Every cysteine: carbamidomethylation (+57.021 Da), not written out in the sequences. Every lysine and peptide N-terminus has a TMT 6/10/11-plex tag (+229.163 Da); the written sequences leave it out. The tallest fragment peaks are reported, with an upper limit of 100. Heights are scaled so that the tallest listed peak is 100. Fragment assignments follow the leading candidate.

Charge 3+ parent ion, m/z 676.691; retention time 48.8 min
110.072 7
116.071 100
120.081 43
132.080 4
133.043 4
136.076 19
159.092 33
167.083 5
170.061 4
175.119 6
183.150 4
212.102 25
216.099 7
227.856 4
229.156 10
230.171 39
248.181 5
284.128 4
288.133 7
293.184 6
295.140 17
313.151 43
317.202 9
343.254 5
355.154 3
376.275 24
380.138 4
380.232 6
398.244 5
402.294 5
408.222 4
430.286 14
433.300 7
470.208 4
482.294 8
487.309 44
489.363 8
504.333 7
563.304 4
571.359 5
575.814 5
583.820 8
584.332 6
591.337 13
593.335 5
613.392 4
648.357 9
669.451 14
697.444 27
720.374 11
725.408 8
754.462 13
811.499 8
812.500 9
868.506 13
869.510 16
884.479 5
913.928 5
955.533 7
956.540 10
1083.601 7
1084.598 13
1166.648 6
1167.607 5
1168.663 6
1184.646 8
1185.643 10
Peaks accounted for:
- y(1), 116.071
- y(2), 229.156
- b(1), 317.202
- b(2), 430.286
- b(3), 487.309
- b(5), 697.444
- b(6), 754.462
- b(7), 811.499
- b(8), 868.506
- b(9), 955.533
- b(10), 1083.601
- b(11), 1184.646
- b(11)-H2O, 1166.648
- b(11)-NH3, 1167.607
- a(2), 402.294
- a(5), 669.451
- W immonium, 159.092
- tag ion, 230.171
- b(11) isotope, 1185.643
ID: SLGPLGGGSQTWEGSGVLP - 99%
Chemical formula: C87[13C]4H143N22[15N]O29
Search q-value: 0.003
From protein: Retinol-binding protein 3 (RBP3, P10745)
Location: 285-303
Species: Homo sapiens
Peptide ends: one end was not made by the enzyme
Order not shown by the fragments: P4-L5, W12-V17

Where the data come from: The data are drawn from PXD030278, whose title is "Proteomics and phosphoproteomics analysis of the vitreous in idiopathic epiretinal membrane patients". The sample was obtained from Homo sapiens. The study characterizes the vitreous proteome and phosphoproteome of patients with idiopathic epiretinal membrane, compared with patients with idiopathic macular hole as controls, to find fibrosis-related biomarkers and therapeutic targets. Samples were TMT-labelled and pooled, with parallel reaction monitoring used for verification. Sample details: material: vitreous humor. Enzyme: trypsin. Spectra from Orbitrap Exploris 480, fragmentation method HCD.